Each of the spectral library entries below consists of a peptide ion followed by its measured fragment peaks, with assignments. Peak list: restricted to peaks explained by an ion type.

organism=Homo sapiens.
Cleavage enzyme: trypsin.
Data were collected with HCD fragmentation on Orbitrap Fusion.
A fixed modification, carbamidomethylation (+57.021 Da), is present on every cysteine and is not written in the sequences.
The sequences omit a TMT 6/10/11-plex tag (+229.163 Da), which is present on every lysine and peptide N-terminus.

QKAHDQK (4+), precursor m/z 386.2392
<peaks>
110.071|95 imm H
230.170|63 tag ion
244.156|5 y2-NH3^2+
253.093|6 internal-HD
308.532|8 b4^3+
330.235|4 a1
346.875|20 b5^3+
358.247|55 b2^2+
376.276|65 y1
378.714|5 y4^2+
381.984|6 parent-NH3^4+
382.233|5 parent-NH3^4+ 13C
393.765|100 b3^2+
486.327|5 y2-H2O
487.307|38 y2-NH3
504.334|35 y2
519.808|28 b5^2+
583.839|4 b6^2+
602.336|4 y3-NH3
619.361|34 y3
756.418|4 y4
</peaks>
P(correct): 99%

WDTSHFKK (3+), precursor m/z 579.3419
<peaks>
110.071|14 imm H
230.170|100 tag ion
367.271|6 y2^2+
376.276|39 y1
416.250|14 b1
440.804|23 y3^2+
509.334|17 y4^2+
531.277|44 b2
552.852|11 y5^2+
573.337|16 parent-H2O^3+
603.372|50 y6^2+
660.887|28 y7^2+
733.536|10 y2
856.415|10 b5
880.607|9 y3
1000.632|8 y4-NH3
</peaks>
P(correct): 99%

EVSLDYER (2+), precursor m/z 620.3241
<peaks>
102.055|3 imm E
112.087|3 imm R-NH3
136.076|14 imm Y
158.092|5 y1-NH3
175.119|41 y1
230.170|17 tag ion
287.134|5 y2-NH3
293.113|3 internal-YE
304.161|2 y2
316.151|2 internal-SLD
331.218|6 a1
359.212|18 b1
430.286|3 a2
450.199|5 y3-NH3
458.281|10 b2
467.225|72 y3
527.304|2 b3-H2O
545.313|12 b3
565.225|3 y4-NH3
582.251|3 y4
611.320|7 parent-H2O^2+
630.402|2 a4
640.388|2 b4-H2O
658.398|9 b4
695.336|2 y5
755.409|1 b5-H2O
773.425|100 b5
782.369|9 y6
881.436|16 y7
908.492|4 a6
936.487|17 b6
1037.537|4 a7
1065.530|17 b7
</peaks>
P(correct): 99%

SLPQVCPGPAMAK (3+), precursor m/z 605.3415
<peaks>
133.043|31 imm C(cam)
141.102|6 internal-PA-CO
155.081|13 internal-PG
169.097|14 internal-PA
226.119|13 internal-PQ
230.170|23 tag ion
315.112|9 internal-CPG
317.201|9 b1
323.171|14 internal-PGPA
373.725|31 y5^2+
376.275|49 y1
402.236|6 y6^2+
402.292|7 a2
430.286|58 b2
447.313|56 y2
450.762|37 y7^2+
454.211|5 internal-PGPAM
530.779|7 y8^2+
578.354|59 y3
627.404|10 a4
649.392|31 y4
655.398|100 b4
684.356|6 y11-NH3^2+
726.472|22 a5
746.444|48 y5
754.467|81 b5
803.468|29 y6
886.503|20 a6
900.518|96 y7
914.498|48 b6
1060.548|5 y8
1068.571|12 b8
</peaks>
P(correct): 99%

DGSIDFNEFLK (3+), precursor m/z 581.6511
<peaks>
102.055|5 imm E
120.081|65 imm F
216.097|2 internal-NE-CO
226.082|5 internal-NE-H2O
230.170|8 tag ion
235.108|5 internal-DF-CO
244.093|9 internal-NE
262.119|7 internal-FN
263.102|2 internal-DF
345.196|2 b1
376.275|76 y1
377.145|3 internal-DFN
391.162|2 internal-FNE
461.256|2 a3
471.241|2 b3-H2O
489.250|21 b3
489.359|72 y2
574.340|5 a4
584.325|3 b4-H2O
602.334|23 b4
636.428|43 y3
699.350|2 b5-H2O
717.361|100 b5
747.461|4 y4-H2O
765.471|12 y4
836.437|4 a6
862.493|2 y5-NH3
864.430|31 b6
879.513|3 y5
950.480|3 a7
978.473|18 b7
1079.525|3 a8
1090.486|4 b8-NH3
1107.516|19 b8
1237.553|4 b9-NH3
1254.577|2 b9
</peaks>
P(correct): 99%